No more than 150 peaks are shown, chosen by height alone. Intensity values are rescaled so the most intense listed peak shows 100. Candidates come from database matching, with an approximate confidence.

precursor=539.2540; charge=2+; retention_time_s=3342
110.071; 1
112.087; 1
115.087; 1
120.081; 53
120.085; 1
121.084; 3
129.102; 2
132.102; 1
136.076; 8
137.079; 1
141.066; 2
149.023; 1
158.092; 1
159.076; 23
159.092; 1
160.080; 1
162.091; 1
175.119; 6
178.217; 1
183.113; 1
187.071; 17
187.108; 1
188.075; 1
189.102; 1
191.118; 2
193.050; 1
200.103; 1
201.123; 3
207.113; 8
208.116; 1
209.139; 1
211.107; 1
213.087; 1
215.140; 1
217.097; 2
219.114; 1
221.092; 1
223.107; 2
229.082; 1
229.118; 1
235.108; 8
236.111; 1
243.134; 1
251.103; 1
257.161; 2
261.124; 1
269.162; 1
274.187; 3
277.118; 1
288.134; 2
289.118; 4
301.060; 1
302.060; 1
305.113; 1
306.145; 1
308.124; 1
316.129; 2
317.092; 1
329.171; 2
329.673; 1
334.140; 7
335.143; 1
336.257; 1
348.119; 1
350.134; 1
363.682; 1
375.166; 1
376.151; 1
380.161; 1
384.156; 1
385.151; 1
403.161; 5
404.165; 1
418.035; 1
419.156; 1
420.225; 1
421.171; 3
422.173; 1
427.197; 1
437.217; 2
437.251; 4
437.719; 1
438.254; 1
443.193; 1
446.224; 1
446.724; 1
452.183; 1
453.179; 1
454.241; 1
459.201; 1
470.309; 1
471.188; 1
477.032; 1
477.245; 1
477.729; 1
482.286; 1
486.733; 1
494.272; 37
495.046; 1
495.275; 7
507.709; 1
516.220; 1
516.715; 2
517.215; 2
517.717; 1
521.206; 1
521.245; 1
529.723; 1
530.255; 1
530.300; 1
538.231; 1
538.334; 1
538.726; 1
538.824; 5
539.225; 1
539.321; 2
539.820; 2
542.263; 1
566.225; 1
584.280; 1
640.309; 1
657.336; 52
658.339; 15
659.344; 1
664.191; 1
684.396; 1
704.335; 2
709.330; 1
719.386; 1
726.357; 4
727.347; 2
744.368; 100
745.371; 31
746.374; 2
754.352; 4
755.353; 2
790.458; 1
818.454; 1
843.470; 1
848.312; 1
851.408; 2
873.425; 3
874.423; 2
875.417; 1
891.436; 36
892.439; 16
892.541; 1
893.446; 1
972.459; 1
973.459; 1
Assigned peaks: {"112.087": "imm(R-NH3)", "120.081": "imm(F)", "121.084": "imm(F)+i", "136.076": "imm(Y)", "137.079": "imm(Y)+i", "158.092": "y1-NH3", "159.076": "a2", "160.080": "a2+i", "175.119": "y1", "187.071": "b2", "188.075": "b2+i", "191.118": "int(AF-CO)", "207.113": "int(FS-CO)", "208.116": "int(FS-CO)+i", "217.097": "int(FS-H2O)", "219.114": "int(AF)", "221.092": "int(YG)", "223.107": "int(SY-CO)", "235.108": "int(FS)", "236.111": "int(FS)+i", "251.103": "int(SY)", "257.161": "y2-NH3", "274.187": "y2", "306.145": "a3", "308.124": "int(SYG)", "316.129": "b3-H2O", "329.171": "y5^2", "329.673": "y5^2+i", "334.140": "b3", "335.143": "b3+i", "363.682": "y6-H2O^2", "384.156": "int(YGY)", "403.161": "b4-H2O", "404.165": "b4-H2O+i", "420.225": "y3-NH3", "421.171": "b4", "422.173": "b4+i", "437.217": "y7-H2O^2", "437.251": "y3", "437.719": "y7-H2O^2+i", "438.254": "y3+i", "446.224": "y7^2", "446.724": "y7^2+i", "471.188": "int(SYGY)", "477.245": "y4-NH3", "494.272": "y4", "495.275": "y4+i", "566.225": "b5-H2O", "640.309": "y5-NH3", "657.336": "y5", "658.339": "y5+i", "659.344": "y5+2i", "726.357": "y6-H2O", "727.347": "y6-NH3", "744.368": "y6", "745.371": "y6+i", "746.374": "y6+2i", "873.425": "y7-H2O", "874.423": "y7-H2O+i", "891.436": "y7", "892.439": "y7+i", "893.446": "y7+2i"}
Hits:
1) DAFSYGYVR (confident)
Modifications: none; Formula: C50H68N12O15; Monoisotopic mass: 1076.4927 Da; Error: +0.7 ppm; Bond coverage: 7 of 8; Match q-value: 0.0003; From protein: Zinc transporter 7 (SLC30A7, Q8NEW0); Residues: 94-102; Measured neutral mass: 1076.493 Da; Residues whose order the peaks leave open: D1-A2

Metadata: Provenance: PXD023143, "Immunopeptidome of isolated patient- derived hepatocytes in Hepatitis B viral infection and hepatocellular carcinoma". Source species: Homo sapiens. Conditions of this sample: extract: HLA-I bound peptides (immunoprecipitation). These are peptides measured without any protease digest. Fragmentation was carried out by HCD, with Orbitrap Fusion Lumos as the instrument.